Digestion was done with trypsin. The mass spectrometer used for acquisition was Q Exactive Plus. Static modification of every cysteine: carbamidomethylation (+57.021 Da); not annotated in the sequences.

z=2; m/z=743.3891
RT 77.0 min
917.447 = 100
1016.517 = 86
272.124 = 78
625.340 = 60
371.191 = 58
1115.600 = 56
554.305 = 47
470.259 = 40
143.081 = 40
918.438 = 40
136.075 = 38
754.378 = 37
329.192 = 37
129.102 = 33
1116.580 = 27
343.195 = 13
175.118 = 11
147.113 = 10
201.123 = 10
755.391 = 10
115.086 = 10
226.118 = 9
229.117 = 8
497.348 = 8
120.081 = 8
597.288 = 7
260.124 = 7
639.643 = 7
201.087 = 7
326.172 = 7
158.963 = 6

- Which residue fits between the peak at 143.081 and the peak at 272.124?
  gap=129.043; residue=glutamate (E); residue mass=129.043

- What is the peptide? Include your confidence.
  {"AAEVVVYEAPQPGR": "99%"}

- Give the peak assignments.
  * 917.447 = y8
* 1016.517 = y9
* 272.124 = b3
* 625.340 = y6
* 371.191 = b4
* 554.305 = y5
* 470.259 = b5
* 143.081 = b2
* 136.075 = imm(Y)
* 754.378 = y7
* 329.192 = y3
* 343.195 = a4
* 175.118 = y1
* 201.123 = EV-CO internal
* 115.086 = a2
* 226.118 = PQ internal
* 229.117 = EV internal
* 201.087 = AE internal

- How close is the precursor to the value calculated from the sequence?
  Calculation gives m/z 743.3884, hence an error of +0.9 ppm.

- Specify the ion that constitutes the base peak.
  m/z 917.447, ion y8, the last 8 residues (YEAPQPGR), charge 1+.